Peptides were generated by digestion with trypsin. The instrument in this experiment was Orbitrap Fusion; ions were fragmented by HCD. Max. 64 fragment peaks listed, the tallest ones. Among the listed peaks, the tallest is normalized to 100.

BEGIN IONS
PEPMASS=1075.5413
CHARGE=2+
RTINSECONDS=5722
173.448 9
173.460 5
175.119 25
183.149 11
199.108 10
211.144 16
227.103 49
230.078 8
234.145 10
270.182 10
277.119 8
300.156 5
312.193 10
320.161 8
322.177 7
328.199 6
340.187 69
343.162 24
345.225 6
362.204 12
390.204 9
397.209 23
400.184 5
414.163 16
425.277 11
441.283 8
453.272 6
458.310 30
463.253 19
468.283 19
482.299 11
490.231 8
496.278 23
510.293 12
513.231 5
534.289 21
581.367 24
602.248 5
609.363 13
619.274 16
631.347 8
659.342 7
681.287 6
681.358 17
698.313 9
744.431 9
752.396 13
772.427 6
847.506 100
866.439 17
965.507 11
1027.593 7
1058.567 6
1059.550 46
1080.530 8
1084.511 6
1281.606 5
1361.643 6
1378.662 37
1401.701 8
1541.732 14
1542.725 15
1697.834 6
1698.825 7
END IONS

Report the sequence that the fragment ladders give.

For the precursor at m/z 1075.5413 in charge state 2+, the neutral mass is 2149.068 Da.

y ions read from the C-terminal end; the starting point is water plus a proton (19.018):
y2 234.145: +215.127 = possibly K + S
y ion 362.204: +128.059 = possibly Q, or A + G
y ion 463.253: +101.049 = T
y ion 534.289: +71.036 = A
y ion 681.358: +147.069 = F
y ion 752.396: +71.038 = A
y ion 866.439: +114.043 = N
y ion 965.507: +99.068 = V
y ion 1080.530: +115.023 = D
y ion 1281.606: +201.076 = possibly N + S
y ion 1378.662: +97.056 = P
y ion 1541.732: +163.070 = Y
From the last y ion to the whole peptide (MH+): 608.34 = residues left unassigned

b series (read from the N-terminus; start 1.007, a proton):
b2 211.144: +210.137 = possibly L/I + P
b3 340.187: +129.043 = E
b4 453.272: +113.085 = L/I
b5 510.293: +57.021 = G
b6 609.363: +99.070 = V
b7 772.427: +163.064 = Y

What the steps support is [gap 210.137]ELGVYP[gap 201.076]DVNAFAT[gap 128.059][gap 215.127]; they leave the rest open. Each L may be isoleucine.

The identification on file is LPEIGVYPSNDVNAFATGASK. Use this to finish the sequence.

LP weighs 210.137, for the gap of 210.137.
SN weighs 201.075, for the gap of 201.076.
GA weighs 128.059, for the gap of 128.059.
SK weighs 215.127, for the gap of 215.127.
Peptide mass: 2149.069 Da (calculated).

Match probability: 99%
Assignments:
y2 234.15
y4 362.20
y5 463.25
y6 534.29
y7 681.36
y8 752.40
y9 866.44
y10 965.51
y11 1080.53
y13 1281.61
y14 1378.66
y15 1541.73
b2 211.14
b3 340.19
b4 453.27
b5 510.29
b6 609.36
b7 772.43
y14-NH3 1361.64
b3-H2O 322.18
a2 183.15
a3 312.19
a4 425.28
a5 482.30
a6 581.37
a7 744.43
internal IGV 270.18
internal EIG 300.16
internal GVY 320.16
internal PEIG 397.21
internal DVNA 400.18
internal PSND 414.16
internal PEIGV 496.28
internal PSNDV 513.23
internal PEIGVY 659.34
y15 isotope 1542.73